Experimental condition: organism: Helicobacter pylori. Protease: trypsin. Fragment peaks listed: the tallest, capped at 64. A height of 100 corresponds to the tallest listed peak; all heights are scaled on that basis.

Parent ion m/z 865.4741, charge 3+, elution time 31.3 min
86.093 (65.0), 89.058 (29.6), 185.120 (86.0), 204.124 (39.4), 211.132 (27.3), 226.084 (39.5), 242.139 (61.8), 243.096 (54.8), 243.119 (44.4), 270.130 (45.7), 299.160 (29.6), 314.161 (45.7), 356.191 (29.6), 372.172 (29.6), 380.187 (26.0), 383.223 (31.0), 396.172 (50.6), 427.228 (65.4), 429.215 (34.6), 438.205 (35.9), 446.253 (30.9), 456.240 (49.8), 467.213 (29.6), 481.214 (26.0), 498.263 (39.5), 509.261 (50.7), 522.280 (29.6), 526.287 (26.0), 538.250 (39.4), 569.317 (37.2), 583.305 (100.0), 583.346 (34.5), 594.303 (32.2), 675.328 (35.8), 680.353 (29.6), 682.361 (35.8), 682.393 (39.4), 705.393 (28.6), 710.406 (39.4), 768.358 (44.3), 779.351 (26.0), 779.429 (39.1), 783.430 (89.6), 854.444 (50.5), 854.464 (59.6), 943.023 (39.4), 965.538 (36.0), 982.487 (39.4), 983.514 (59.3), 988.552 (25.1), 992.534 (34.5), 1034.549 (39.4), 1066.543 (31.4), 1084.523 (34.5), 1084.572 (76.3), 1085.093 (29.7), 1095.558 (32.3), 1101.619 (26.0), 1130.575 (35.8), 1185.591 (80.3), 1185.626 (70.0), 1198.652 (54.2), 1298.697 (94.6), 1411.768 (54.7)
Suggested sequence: IALQNAVSVSSLLLTTEATVHE[Carbamidomethyl]IK, 35%; alternatively IALQNAVSVSSLLLTTEATVH[Carbamidomethyl]EIK, 35%; alternatively IALQNAVSVSSLLLTTEATVHEIK[Carbamidomethyl], 5%
Marked peaks (best match):
446.253 y3
682.393 y5
783.430 y6
854.464 y7
983.514 y8
1084.572 y9
1185.626 y10
1298.697 y11
1411.768 y12
943.023 y17++
992.534 y18++
1085.093 y20++
710.406 b7
383.223 y6-H2O++
1066.543 y9-H2O
779.429 b8-H2O
965.538 b10-H2O
356.191 internal LQN
427.228 internal ALQN